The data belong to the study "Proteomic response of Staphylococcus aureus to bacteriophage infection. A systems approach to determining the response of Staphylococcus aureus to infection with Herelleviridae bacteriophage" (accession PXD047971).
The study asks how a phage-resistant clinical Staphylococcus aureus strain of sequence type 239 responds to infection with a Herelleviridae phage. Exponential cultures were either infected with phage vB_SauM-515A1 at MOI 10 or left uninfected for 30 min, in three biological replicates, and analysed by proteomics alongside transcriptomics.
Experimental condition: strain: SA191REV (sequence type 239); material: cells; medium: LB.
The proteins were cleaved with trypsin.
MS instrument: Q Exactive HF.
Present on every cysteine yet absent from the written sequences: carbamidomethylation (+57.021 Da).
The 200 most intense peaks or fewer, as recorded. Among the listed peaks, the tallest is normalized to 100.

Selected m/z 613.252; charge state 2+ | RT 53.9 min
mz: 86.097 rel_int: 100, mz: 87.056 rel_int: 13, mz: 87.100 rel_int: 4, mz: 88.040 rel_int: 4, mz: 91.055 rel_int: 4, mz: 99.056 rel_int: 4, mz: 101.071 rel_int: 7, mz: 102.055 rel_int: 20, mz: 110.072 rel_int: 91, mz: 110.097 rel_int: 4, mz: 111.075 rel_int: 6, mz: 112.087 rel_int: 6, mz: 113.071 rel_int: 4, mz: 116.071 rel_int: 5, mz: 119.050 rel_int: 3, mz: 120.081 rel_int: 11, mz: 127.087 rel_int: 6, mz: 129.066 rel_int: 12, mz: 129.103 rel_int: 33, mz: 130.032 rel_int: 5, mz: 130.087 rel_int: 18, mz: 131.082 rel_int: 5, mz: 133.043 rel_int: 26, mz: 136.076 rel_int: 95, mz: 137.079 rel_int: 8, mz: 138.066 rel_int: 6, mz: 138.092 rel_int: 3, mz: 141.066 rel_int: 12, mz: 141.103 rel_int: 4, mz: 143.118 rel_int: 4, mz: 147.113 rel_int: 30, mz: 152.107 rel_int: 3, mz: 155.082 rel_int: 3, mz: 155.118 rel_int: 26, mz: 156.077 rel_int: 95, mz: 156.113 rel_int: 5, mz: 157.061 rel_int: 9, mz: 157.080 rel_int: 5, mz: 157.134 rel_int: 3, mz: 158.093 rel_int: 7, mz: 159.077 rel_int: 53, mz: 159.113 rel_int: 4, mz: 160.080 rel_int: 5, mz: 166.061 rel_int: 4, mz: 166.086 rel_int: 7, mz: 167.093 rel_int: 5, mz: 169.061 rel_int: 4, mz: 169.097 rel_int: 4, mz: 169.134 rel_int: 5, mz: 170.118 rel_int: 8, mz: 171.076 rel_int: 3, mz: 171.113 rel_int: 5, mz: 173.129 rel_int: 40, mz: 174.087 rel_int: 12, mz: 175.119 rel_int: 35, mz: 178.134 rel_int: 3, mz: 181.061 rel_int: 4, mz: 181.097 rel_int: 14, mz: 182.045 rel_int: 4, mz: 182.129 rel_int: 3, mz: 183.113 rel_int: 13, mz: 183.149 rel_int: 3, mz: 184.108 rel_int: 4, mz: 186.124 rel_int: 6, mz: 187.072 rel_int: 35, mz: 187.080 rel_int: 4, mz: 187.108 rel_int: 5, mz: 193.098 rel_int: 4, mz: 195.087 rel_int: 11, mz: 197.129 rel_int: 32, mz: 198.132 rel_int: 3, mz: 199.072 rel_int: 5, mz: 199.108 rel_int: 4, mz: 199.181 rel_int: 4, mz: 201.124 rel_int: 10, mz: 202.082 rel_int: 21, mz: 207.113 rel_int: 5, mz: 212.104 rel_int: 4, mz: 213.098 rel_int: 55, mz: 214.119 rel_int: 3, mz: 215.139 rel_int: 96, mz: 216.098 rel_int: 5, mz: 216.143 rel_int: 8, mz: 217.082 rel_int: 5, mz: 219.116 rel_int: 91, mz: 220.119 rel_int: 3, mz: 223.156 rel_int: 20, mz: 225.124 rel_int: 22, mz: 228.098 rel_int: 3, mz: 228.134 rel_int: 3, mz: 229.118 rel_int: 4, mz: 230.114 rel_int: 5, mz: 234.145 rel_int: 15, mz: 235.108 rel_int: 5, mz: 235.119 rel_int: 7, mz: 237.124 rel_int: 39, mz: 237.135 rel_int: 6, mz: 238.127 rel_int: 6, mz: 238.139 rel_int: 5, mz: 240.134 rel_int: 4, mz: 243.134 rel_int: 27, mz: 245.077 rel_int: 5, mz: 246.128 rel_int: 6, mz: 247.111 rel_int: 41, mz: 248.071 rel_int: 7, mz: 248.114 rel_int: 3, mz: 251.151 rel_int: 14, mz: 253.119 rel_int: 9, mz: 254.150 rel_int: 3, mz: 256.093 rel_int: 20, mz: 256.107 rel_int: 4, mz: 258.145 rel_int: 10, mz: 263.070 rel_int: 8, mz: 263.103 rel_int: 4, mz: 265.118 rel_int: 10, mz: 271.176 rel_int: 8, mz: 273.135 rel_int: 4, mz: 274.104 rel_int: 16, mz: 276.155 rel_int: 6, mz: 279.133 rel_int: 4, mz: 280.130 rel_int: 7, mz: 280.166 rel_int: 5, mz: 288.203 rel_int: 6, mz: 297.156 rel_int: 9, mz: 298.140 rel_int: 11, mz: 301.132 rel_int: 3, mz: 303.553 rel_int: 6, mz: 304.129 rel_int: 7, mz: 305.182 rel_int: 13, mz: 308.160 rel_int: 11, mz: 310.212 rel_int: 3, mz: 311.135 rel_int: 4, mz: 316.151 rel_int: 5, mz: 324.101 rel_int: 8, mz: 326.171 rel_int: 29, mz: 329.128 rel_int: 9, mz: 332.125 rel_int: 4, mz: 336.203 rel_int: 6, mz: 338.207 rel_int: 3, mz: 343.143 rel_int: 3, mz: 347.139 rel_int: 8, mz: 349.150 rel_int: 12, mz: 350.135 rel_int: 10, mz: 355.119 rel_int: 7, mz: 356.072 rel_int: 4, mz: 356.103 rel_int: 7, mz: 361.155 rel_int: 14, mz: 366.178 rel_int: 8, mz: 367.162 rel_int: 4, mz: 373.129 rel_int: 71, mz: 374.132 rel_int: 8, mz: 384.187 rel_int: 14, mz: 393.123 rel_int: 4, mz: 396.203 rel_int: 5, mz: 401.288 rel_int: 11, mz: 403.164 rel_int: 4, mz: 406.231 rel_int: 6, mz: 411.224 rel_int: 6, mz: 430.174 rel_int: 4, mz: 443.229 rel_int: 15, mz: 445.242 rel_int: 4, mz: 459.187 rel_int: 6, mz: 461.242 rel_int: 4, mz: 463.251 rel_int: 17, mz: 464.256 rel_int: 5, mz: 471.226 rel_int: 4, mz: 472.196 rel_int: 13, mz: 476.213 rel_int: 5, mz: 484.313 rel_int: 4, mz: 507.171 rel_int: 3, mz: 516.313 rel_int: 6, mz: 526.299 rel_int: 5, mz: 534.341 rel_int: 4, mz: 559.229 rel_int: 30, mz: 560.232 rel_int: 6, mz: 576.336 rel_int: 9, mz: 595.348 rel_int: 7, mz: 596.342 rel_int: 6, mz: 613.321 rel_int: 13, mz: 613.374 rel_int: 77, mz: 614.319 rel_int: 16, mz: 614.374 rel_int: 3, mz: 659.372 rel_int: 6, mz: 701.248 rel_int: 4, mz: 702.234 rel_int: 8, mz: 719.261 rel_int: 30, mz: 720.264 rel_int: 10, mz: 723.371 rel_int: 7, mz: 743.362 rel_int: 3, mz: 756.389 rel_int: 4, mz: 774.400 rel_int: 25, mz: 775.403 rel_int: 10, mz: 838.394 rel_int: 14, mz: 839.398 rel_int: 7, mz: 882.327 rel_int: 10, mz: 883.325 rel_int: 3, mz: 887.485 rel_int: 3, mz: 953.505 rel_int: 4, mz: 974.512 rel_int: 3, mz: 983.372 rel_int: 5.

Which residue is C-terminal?
H, that is, histidine.

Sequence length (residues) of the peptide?
Residues: 10.

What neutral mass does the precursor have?
1224.489 Da, calculated as (m/z − 1.00728) × 2.

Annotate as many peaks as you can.
156.077 [y1 +H]; 213.098 [y2 +G]; 373.129 [y3 +C]; 472.196 [y4 +V]; 559.229 [y5 +S]; 719.261 [y6 +C]; 882.327 [y7 +Y]; 983.372 [y8 +T]; 243.134 [b2 +EL]; 138.066 [y1-H2O]; 195.087 [y2-H2O]; 355.119 [y3-H2O]; 701.248 [y6-H2O]; 225.124 [b2-H2O]; 326.171 [b3-H2O]; 102.055 [a1]; 215.139 [a2]; 329.128 [int(CSV-H2O)]; 347.139 [int(CSV)]; 507.171 [int(CSVC)]; 86.097 [immonium L/I]; 110.072 [immonium H]; 133.043 [immonium C(cam)]; 136.076 [immonium Y]; 87.100 [immonium L/I isotope]; 111.075 [immonium H isotope]; 137.079 [immonium Y isotope]; 157.080 [y1 isotope]; 216.143 [a2 isotope]; 374.132 [y3 isotope]; 560.232 [y5 isotope]; 720.264 [y6 isotope]; 883.325 [y7 isotope]

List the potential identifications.
1. ELTYCSVCGH - 99%

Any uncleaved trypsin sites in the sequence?
No site was missed.

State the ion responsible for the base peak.
m/z 86.097 is assigned as immonium L/I, that is, the immonium ion of leucine or isoleucine.